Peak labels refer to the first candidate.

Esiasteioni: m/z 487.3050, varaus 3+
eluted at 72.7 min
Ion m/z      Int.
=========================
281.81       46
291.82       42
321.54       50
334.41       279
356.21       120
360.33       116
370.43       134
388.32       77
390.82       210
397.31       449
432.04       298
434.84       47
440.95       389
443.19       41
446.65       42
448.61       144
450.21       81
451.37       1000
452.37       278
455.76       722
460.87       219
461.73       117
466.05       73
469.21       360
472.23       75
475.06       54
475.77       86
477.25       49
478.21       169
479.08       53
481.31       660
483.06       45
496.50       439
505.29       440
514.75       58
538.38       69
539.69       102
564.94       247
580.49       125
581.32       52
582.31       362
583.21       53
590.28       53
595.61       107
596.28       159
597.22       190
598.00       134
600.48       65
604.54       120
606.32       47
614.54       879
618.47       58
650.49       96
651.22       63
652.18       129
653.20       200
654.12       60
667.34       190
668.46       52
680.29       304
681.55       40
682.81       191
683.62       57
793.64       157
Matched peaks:
y1 +K[TMTpro]: 451.37
y2 +E: 580.49
y3 +S: 667.34
y3(2+): 334.41
y4(2+) +I: 390.82
b3 +[TMTpro]-YLV: 680.29
b4 +I: 793.64
b4(2+): 397.31
b5(2+) +S: 440.95
b6(2+) +E: 505.29
b6-H2O(2+) or y6(2+): 496.50
parent-H2O(3+): 481.31
y1 iso1: 452.37
y3 iso1: 668.46
Putative peptide: [TMTpro]-YLVISEK[TMTpro] 99%
Precursor mass error: -0.8 ppm
Share of listed intensity explained: 42%
Bond coverage: 4 of 6
From protein: Leucine-rich repeat-containing protein 42 (LRRC42, Q9Y546)
Species: Homo sapiens
Order taken from the database: Y1-V3

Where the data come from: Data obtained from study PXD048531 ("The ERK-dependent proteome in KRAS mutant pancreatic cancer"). Taxon: Homo sapiens. Sample conditions: material: cultured cells; health: pancreatic ductal adenocarcinoma (KRAS mutant); extract: total peptides (global proteome); multiplexed conditions: SCH772984 1 uM vs vehicle (DMSO), 1 h and 24 h; fraction: 16. Peptides were produced with trypsin as the protease. Spectra were acquired by CID fragmentation; the instrument was Orbitrap Fusion Lumos. The fragment scans are low resolution (about ±0.5 m/z).